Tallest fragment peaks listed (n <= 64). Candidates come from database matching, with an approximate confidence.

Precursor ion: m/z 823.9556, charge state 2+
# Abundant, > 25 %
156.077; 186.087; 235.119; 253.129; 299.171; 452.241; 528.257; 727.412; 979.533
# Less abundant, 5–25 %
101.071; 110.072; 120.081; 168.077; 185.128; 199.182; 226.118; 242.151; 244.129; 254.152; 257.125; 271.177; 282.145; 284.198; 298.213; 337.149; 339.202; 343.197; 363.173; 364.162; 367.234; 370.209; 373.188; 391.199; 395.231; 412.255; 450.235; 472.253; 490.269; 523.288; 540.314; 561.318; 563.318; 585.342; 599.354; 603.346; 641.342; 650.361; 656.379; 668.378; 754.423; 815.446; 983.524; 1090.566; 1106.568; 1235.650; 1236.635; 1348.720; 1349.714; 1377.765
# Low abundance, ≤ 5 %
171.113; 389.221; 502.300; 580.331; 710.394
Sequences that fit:
  QGILGAQPQLIFQPH	high
Modifications: none | Monoisotopic mass: 1645.8940 Da | Mass error: +1.6 ppm | Matched intensity: 75% | Bond coverage: 10 of 14 | From protein: Cell cycle and apoptosis regulator protein 2 (CCAR2, Q8N163) | Location: 139-153 | Organism: Homo sapiens | Measured neutral mass: 1645.897 Da
Fragment annotation: 101.07 is a1, 110.07 is imm H, 120.08 is imm F, 156.08 is y1, 168.08 is b2-H2O, 171.11 is internal GI, 186.09 is b2, 226.12 is internal QP, 235.12 is y2-H2O, 242.15 is internal QL, 253.13 is y2, 257.13 is internal GAQ, 271.18 is a3, 282.15 is b3-NH3, 284.20 is internal GIL, 299.17 is b3, 339.20 is internal PQL, 364.16 is y3-NH3, 370.21 is internal LGAQ, 373.19 is internal FQP, 389.22 is internal IFQ, 395.23 is b4-NH3, 412.26 is b4, 490.27 is y8++, 502.30 is internal QLIF, 523.29 is b6-NH3, 528.26 is y4, 540.31 is b6, 599.35 is internal PQLIF, 641.34 is y5, 650.36 is b7-H2O, 668.38 is b7, 727.41 is internal PQLIFQ, 754.42 is y6, 815.45 is precursor-NH3++, 979.53 is y8, 1090.57 is y9-NH3, 1235.65 is y11

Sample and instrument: The sample was taken from Homo sapiens. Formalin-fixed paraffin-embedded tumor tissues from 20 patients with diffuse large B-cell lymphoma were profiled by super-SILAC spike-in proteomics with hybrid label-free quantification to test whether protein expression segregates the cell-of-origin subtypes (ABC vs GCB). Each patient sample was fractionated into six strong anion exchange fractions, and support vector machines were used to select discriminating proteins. Conditions of this sample: material: formalin-fixed paraffin-embedded tumor tissue; clinical group: diffuse large B-cell lymphoma; mixed: patient tumor and super-SILAC cell line standard; extract: tryptic peptides, strong anion exchange fractionation. Ion dissociation was performed by HCD.